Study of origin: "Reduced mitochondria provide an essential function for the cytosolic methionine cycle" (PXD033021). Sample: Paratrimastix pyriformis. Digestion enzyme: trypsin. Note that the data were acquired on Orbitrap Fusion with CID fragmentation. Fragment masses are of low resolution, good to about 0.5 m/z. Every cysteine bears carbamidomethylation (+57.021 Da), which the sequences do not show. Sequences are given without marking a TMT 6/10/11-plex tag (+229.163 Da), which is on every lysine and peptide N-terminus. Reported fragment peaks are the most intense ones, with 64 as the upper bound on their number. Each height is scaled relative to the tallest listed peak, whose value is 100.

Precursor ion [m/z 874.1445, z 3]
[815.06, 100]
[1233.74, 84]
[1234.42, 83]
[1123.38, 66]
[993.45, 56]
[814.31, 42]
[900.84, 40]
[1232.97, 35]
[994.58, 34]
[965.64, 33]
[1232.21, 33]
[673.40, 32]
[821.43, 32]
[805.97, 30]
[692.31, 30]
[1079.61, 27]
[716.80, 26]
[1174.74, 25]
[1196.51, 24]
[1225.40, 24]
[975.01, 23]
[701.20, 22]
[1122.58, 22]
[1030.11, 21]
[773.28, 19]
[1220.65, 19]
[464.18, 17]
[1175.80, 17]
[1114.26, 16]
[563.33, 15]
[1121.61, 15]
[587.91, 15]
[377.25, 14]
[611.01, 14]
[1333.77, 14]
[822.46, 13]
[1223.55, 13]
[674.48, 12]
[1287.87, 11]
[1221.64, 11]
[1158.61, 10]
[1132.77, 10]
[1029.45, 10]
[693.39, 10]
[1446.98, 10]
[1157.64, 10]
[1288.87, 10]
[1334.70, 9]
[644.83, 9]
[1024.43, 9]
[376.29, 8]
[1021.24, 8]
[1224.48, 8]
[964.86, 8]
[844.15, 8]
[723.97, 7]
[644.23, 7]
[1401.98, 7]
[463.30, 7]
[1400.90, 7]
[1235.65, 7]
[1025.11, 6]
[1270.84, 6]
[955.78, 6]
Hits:
#1 FSVEEGDQVIIGQCRPLSK: 0.99
Elemental formula: C109[13C]8H192N28[15N]2O35S
Calculated mass: 2619.4096 Da
Backbone bonds with an ion: 13 of 18
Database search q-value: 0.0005
Protein match: 40S ribosomal protein S11 (PAPYR_2802, A0ABQ8UUB4)
Cleavage: one end was not made by the enzyme
Assigned peaks: 376.29 [y1], 377.25 [b1], 463.30 [y2], 464.18 [b2], 563.33 [b3], 587.91 [y8 2+], 611.01 [b9 2+], 644.83 [y9 2+], 673.40 [y4], 674.48 [y4 isotope], 692.31 [b4], 693.39 [b4 isotope], 701.20 [y10 2+], 723.97 [b11 2+], 814.31 [y12 2+], 821.43 [b5], 822.46 [b5 isotope], 900.84 [y14 2+], 993.45 [b7], 994.58 [b7 isotope], 1029.45 [y16 2+], 1121.61 [b8], 1122.58 [y18 2+], 1123.38 [b18 2+], 1157.64 [y8-NH3], 1174.74 [y8], 1175.80 [y8 isotope], 1220.65 [b9], 1221.64 [b9 isotope], 1270.84 [y9-NH3], 1287.87 [y9], 1288.87 [y9 isotope], 1333.77 [b10], 1334.70 [b10 isotope], 1400.90 [y10], 1401.98 [y10 isotope]